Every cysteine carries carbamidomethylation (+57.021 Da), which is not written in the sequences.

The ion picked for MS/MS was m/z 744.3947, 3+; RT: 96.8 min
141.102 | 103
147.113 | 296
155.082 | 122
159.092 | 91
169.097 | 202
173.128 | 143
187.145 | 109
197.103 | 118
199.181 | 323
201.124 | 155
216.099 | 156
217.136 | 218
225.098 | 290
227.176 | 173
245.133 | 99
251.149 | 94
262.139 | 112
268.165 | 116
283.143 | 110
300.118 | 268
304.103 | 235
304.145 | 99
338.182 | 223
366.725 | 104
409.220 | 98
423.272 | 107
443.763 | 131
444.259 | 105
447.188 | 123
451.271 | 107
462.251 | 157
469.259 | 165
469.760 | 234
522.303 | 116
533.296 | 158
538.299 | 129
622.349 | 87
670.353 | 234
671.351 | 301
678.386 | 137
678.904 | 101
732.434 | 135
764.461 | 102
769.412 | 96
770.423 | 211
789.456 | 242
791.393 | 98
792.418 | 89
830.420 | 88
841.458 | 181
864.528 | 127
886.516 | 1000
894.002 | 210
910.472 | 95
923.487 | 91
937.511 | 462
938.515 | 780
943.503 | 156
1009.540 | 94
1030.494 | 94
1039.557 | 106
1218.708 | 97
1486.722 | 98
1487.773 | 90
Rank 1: MLAYTHLLMEAAPGPLALYR
P(correct): 90%
Protein: Mannosyltransferase (ALG12, A5PJJ2); Location: 429-448; Protein's organism: Bos taurus; Precursor neutral mass: 2230.162 Da; Residues whose order the peaks leave open: M1-L2, A3-L7, M9-A12, P15-L16, Y19-R20
Annotation: y2 338.182; y3 451.271; y4 522.303; y6 732.434; y6^2 366.725; y7 789.456; y8 886.516; y8^2 443.763; b2 245.133; b7 830.420; b8 943.503; b18-H2O^2 938.515; a2 217.136; int GPL 268.165
Likely interfering peptide: LLSHSLLVTLASHLPSDFTPAVHASLDK [z=4] - y1 147.113; b2 227.176; y2 262.139; y5 533.296; b5 538.299; y6 670.353; b7 764.461; y9 937.511

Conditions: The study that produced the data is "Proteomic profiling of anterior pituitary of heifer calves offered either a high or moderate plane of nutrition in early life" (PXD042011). organism=Bos taurus. Conditions of this sample: material: anterior pituitary; time: 21 weeks of age. The protease here was trypsin. Run on Q Exactive HF, fragmented with HCD.